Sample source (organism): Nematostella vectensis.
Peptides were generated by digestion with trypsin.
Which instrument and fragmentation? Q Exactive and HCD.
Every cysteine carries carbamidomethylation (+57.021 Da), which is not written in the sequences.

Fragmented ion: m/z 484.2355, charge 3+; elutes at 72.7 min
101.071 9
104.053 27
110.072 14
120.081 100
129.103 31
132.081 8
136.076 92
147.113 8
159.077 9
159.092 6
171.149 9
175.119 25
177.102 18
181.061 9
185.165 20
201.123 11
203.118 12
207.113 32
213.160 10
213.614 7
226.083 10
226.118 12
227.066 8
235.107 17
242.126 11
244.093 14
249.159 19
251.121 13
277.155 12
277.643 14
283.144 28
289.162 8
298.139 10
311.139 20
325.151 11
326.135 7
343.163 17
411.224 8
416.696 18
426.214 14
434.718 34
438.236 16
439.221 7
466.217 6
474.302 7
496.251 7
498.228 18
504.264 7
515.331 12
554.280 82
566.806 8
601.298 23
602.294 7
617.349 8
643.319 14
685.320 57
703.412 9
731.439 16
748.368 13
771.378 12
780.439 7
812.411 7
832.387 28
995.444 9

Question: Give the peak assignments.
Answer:
ion	m/z
y1	175.119
y2	289.162
y3(2+)	213.614
y4(2+)	242.126
y5	554.280
y5(2+)	277.643
y6	685.320
y7	832.387
y7(2+)	416.696
y8	995.444
y8(2+)	498.228
b2	244.093
b3	343.163
y4-17	466.217
b2-18	226.083
b2-17	227.066
b3-18	325.151
b3-17	326.135
b4-18	438.236
b4-17	439.221
b5-18	601.298
b6-18	748.368
a1	101.071
int. VI-28	185.165
int. VI	213.160
int. IY-28	249.159
int. IY	277.155
int. YF-28	283.144
int. YF	311.139
Imm-M	104.053
Imm-H	110.072
Imm-F	120.081
Imm-Y	136.076

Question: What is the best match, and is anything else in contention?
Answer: QDVIYFMAGHNR
Confidence: 99%